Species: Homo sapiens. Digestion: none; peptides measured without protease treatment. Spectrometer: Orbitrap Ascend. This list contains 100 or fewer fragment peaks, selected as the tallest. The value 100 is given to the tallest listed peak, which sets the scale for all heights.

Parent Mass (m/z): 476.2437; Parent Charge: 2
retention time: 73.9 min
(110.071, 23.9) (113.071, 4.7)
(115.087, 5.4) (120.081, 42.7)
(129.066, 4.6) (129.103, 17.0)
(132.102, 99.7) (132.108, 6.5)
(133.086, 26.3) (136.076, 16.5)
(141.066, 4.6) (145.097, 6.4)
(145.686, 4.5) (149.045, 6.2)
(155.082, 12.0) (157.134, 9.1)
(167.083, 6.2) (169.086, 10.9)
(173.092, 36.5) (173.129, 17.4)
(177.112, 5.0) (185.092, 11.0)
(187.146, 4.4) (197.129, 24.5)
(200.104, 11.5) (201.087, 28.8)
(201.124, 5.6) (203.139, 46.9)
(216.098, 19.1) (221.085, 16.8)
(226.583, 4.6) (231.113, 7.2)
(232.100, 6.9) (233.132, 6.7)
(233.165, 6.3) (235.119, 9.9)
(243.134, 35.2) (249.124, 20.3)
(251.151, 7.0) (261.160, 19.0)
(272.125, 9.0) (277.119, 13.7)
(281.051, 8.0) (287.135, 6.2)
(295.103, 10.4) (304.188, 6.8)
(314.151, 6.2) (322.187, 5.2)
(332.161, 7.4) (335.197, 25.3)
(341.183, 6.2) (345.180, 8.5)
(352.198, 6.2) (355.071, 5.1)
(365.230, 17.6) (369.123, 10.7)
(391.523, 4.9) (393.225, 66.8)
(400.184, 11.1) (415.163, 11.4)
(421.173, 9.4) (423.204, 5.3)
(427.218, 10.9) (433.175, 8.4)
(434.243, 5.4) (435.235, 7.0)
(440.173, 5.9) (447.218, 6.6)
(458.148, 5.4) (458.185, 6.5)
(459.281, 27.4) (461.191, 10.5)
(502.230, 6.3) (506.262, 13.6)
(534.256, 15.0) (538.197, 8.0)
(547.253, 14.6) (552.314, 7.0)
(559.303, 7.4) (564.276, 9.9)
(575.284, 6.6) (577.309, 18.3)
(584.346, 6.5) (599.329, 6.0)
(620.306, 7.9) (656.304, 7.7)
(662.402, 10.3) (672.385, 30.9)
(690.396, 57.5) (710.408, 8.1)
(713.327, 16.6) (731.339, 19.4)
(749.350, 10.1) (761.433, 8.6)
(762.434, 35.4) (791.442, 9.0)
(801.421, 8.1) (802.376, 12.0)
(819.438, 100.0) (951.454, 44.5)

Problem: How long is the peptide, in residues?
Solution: Length: 9 residues.

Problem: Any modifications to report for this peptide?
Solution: No modification to report.

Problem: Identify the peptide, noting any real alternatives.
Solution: AEAQFTTAL - 99%

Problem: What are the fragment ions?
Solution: y(1)+ = 132.102 | y(2)+ = 203.139 | immonium F = 120.081 | a(2)+ = 173.092 | b(2)+ = 201.087 | b(7)-H2O+ = 731.339 | b(5)+ = 547.253 | b(8)-H2O+ = 802.376 | b(4)+ = 400.184 | b(7)+ = 749.350 | b(3)+ = 272.125 | y(3)+ = 304.188

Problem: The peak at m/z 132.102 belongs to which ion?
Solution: m/z 132.102, ion y(1)+, the last residue (L), charge 1+.

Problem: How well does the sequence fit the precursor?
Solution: Referenced to the computed m/z of 476.2427, the error is +2.0 ppm.

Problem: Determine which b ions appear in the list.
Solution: b2, b3, b4, b5 and b7.